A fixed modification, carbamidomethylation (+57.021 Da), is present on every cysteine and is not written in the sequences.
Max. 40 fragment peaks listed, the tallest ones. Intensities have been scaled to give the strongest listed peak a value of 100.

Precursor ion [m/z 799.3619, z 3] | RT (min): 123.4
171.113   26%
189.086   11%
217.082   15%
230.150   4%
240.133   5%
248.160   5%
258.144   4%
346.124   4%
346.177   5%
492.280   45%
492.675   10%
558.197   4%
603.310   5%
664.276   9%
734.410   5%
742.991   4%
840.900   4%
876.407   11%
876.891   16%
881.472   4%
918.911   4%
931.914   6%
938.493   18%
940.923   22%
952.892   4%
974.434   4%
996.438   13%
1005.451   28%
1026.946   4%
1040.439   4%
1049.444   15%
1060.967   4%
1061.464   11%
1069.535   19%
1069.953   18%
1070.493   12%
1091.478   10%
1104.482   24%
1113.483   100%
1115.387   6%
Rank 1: GISEEEATEMIVMGFIEPFTK with a calcium ion in place of two protons (+37.947 Da); the site is not settled, probable
Source protein: Iron-sulfur cluster assembly protein SufB (sufB, O32162)
Location: 422-442
Protein's organism: Bacillus subtilis
Observed mass: 2395.064 Da
Peak identities:
171.113   26% <b2>
189.086   11% <internal SE-CO>
217.082   15% <internal SE>
230.150   4% <a3>
240.133   5% <b3-H2O>
248.160   5% <y2>
258.144   4% <b3>
346.124   4% <internal SEE>
346.177   5% <internal PFT>
492.280   45% <y4>
492.675   10% <unknown>
558.197   4% <unknown>
603.310   5% <y5-H2O>
664.276   9% <unknown>
734.410   5% <y6>
742.991   4% <unknown>
840.900   4% <y14(2+)>
876.407   11% <y15(2+)>
876.891   16% <unknown>
881.472   4% <y7>
918.911   4% <unknown>
931.914   6% <y16-H2O(2+)>
938.493   18% <y8>
940.923   22% <y16(2+)>
952.892   4% <unknown>
974.434   4% <unknown>
996.438   13% <y17-H2O(2+)>
1005.451   28% <y17(2+)>
1026.946   4% <unknown>
1040.439   4% <unknown>
1049.444   15% <unknown>
1060.967   4% <y18-H2O(2+)>
1061.464   11% <y18-NH3(2+)>
1069.535   19% <y9>
1069.953   18% <y18(2+)>
1070.493   12% <unknown>
1091.478   10% <unknown>
1104.482   24% <y19-H2O(2+)>
1113.483   100% <y19(2+)>
1115.387   6% <b10>

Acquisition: Species in the dataset: Escherichia coli and Bacillus subtilis subsp. subtilis 6051-HGW. Conditions of this sample: strain: ATCC 6051; material: cells; medium: Bacillus minimal medium with glucose; treatment: glucose-2-13C labeling; dose: 0% 13C2 glucose (natural abundance). The protease used was trypsin. The instrument was Q Exactive Plus, and the fragmentation method was HCD.